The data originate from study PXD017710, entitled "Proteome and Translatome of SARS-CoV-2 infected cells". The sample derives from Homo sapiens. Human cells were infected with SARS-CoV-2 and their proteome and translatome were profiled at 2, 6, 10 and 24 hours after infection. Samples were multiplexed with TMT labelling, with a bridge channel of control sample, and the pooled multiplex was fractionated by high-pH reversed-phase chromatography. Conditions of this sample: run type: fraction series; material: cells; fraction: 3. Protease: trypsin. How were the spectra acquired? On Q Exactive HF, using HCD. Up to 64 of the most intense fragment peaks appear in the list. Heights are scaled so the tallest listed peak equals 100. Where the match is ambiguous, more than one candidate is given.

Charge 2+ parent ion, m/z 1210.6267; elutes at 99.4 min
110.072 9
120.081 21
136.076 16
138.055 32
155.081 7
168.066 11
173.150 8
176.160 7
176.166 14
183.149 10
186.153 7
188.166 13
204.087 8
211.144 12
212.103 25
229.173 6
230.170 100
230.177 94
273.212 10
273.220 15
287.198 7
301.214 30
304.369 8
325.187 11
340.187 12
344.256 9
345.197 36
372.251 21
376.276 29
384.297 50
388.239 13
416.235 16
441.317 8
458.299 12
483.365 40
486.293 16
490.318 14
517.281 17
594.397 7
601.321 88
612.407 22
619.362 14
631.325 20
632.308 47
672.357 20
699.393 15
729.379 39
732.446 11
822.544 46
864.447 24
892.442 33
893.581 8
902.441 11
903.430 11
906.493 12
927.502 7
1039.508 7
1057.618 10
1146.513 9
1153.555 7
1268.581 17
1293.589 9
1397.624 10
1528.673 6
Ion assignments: {"y_1": 376.28, "y_2": 490.32, "y_3": 619.36, "y_4": 732.45, "b_1": 345.20, "b_2": 416.24, "b_3": 517.28, "b_4": 632.31, "b_7": 903.43, "b_10": 1146.51, "b_11": 1293.59, "a_2": 388.24, "immonium F": 120.08, "whole tag": 230.17}
Hits: {"[+229.1629]-DATN[+0.9840]VGDEGGFAPNILENK[+229.1629]": "90%"}
PTMs: a TMT 6/10/11-plex tag on the N-terminus, deamidation on N4 and a TMT 6/10/11-plex tag on K19 | Protein match: Alpha-enolase (ENO1, P06733) | Taxon: Homo sapiens | Precursor neutral mass: 2419.239 Da | Order taken from the database: V5-D7, E8-G10, A12-I15